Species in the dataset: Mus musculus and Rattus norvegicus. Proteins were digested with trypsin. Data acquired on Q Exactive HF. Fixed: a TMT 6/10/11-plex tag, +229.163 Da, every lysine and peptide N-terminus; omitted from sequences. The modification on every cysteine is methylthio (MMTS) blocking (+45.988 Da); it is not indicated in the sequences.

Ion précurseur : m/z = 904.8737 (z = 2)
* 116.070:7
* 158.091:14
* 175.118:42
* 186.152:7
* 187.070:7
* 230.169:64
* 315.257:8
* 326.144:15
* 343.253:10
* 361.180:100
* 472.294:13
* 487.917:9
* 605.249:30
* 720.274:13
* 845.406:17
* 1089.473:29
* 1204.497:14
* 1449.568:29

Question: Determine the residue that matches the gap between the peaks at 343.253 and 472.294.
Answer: Spacing 129.041 -> glutamate (E), residue mass 129.043.

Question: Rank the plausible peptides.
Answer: LEEEDEDDEDGER
Match confidence: 99%

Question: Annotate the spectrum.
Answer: 361.18: y3; 230.17: tag ion; 175.12: y1; 605.25: y5; 1089.47: b7; 845.41: b5; 1204.50: b8; 158.09: y1-NH3; 472.29: b2; 720.27: y6; 343.25: b1; 315.26: a1; 187.07: int. GE